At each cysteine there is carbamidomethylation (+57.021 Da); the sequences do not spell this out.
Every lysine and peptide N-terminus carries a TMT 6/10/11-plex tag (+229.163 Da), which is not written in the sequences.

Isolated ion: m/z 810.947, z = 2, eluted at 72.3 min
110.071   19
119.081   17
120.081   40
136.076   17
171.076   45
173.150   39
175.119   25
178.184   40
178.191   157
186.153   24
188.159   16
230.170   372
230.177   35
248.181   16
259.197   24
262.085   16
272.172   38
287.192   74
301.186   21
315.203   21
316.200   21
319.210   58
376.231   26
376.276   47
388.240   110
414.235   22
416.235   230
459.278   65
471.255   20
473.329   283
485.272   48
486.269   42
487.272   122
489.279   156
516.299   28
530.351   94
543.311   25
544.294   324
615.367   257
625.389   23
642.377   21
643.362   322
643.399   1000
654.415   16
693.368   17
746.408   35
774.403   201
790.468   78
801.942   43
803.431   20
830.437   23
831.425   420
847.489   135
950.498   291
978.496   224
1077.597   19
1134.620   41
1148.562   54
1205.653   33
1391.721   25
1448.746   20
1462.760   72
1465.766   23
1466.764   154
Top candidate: GQ(+0.98)AGVMGFP(+15.99)GPK, secure, 99%
Modifications: deamidation on Q2 and oxidation on P9
Elemental formula: C67[13C]8H119N15[15N]2O20S
Monoisotopic mass: 1619.8747 Da
Bonds covered: 11 of 11
Protein: Collagen alpha-1(I) chain (COL1A1, P02452)
Residues the ladder does not order: none
Explained peaks: 120.081 is imm F; 171.076 is int P(+15.99)G; 230.170 is tag ion; 259.197 is a1+; 287.192 is b1+; 376.276 is y1+; 388.240 is a2+; 416.235 is b2+; 459.278 is a3+; 473.329 is y2+; 487.272 is b3+; 516.299 is a4+; 530.351 is y3+; 544.294 is b4+; 615.367 is a5+; 625.389 is y4-H2O+; 643.362 is b5+; 643.399 is y4+; 746.408 is a6+; 774.403 is b6+; 790.468 is y5+; 801.942 is p-H2O++; 803.431 is a7+; 831.425 is b7+; 847.489 is y6+; 950.498 is a8+; 978.496 is b8+; 1077.597 is y8+; 1134.620 is y9+; 1148.562 is b10+; 1205.653 is y10+

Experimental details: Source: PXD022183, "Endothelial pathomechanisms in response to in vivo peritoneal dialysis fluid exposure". Material from Homo sapiens was analysed. The proteins had been digested by trypsin. Spectra were acquired by HCD fragmentation; the instrument was Q Exactive.